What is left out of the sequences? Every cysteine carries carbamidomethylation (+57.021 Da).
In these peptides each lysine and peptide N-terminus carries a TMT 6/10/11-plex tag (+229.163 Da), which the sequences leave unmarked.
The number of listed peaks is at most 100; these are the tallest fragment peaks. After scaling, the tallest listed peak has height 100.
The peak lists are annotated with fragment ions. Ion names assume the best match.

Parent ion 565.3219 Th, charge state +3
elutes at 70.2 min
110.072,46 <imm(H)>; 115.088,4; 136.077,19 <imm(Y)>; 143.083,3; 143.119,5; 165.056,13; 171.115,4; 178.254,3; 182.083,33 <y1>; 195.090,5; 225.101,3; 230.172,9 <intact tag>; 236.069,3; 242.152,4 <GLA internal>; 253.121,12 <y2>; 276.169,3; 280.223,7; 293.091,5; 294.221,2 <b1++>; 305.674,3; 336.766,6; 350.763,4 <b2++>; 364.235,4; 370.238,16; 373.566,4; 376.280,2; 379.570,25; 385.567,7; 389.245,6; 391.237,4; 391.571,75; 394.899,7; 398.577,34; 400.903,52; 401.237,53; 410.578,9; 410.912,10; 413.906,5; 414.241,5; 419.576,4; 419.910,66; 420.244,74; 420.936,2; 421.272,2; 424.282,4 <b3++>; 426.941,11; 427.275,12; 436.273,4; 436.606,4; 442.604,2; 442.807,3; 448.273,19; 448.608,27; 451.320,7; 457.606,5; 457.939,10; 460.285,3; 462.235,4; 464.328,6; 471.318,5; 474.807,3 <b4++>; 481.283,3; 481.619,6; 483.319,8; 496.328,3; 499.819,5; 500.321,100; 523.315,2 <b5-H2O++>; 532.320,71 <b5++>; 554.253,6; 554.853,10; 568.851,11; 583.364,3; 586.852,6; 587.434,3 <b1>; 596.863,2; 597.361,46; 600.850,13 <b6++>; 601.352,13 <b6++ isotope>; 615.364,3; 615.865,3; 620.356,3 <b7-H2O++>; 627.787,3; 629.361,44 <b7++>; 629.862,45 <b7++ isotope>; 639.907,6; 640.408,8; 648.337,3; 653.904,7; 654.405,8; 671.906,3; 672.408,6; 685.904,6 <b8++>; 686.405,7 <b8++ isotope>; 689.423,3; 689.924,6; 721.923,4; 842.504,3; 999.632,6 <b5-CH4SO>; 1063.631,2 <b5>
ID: KLM(ox)TDHGLAAY
Probability: 99%
Lower-ranked matches: -
Modifications: oxidation on M3
Chemical formula: C70[13C]8H126N16[15N]2O21S
Monoisotopic mass: 1692.9275 Da
Precursor error: +9.7 ppm
Intensity explained: 27%
Backbone bonds with an ion: 10 of 10
Protein: Peptidase M24 (Dhaf_4587, B8FWU0)
Neutral mass: 1692.944 Da
Order not shown by the fragments: none

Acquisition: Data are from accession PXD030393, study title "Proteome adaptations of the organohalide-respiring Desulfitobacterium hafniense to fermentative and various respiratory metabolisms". The material is from Desulfitobacterium hafniense DCB-2. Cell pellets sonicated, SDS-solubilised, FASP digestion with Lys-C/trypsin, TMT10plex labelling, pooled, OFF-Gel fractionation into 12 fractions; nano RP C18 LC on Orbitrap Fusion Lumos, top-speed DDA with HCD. Proteins were proteolysed with trypsin. Tandem mass spectra were obtained on Orbitrap Fusion Lumos by means of HCD fragmentation.